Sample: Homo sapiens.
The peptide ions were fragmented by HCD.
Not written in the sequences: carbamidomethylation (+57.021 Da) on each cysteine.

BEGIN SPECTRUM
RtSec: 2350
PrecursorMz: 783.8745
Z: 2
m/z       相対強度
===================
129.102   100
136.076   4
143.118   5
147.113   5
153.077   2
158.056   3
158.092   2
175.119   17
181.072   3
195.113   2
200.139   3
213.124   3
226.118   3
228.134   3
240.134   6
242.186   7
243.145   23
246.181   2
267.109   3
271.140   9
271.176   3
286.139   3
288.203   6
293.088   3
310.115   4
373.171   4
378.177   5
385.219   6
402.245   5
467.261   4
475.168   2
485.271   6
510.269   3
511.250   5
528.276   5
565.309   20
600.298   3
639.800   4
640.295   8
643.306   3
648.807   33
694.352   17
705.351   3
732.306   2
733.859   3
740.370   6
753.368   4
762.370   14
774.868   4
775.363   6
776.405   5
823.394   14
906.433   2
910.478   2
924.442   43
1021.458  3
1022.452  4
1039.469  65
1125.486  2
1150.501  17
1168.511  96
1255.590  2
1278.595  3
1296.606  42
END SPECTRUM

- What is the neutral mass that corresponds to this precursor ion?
  Subtract 1.00728 from the m/z and multiply the result by 2: 1565.734 Da.

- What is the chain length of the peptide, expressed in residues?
  It contains 13 residues.

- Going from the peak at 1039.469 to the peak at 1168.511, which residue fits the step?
  A residue mass of 129.043, that of glutamate (E), matches the observed gap of 129.042.

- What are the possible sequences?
  #1 (+43.01)-GGIKEDTEEYNLR: near certain

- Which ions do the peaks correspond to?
  y1 (175.119) | y2 (288.203) | y3 (402.245) | y4 (565.309) | y5 (694.352) | y6 (823.394) | y7 (924.442) | y8 (1039.469) | y9 (1168.511) | y10 (1296.606) | y10²⁺ (648.807) | y11²⁺ (705.351) | y12²⁺ (733.859) | b2 (158.056) | b3 (271.140) | b5 (528.276) | b6 (643.306) | y1-NH3 (158.092) | y2-NH3 (271.176) | y3-NH3 (385.219) | y7-H2O (906.433) | y8-H2O (1021.458) | y8-NH3 (1022.452) | y9-H2O (1150.501) | y10-H2O (1278.595) | y10-H2O²⁺ (639.800) | y10-NH3²⁺ (640.295) | b5-H2O (510.269) | b5-NH3 (511.250) | a3 (243.145) | precursor-H2O²⁺ (774.868) | precursor-NH3²⁺ (775.363) | int(NL-CO) (200.139) | int(NL) (228.134) | int(IK) (242.186) | int(KED) (373.171) | int(EDTE) (475.168) | immonium Y (136.076)

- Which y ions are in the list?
  y1, y2, y3, y4, y5, y6, y7, y8, y9, y10, y11 and y12.

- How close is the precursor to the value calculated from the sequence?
  The m/z should be 783.8734 in theory, so the error is +1.5 ppm.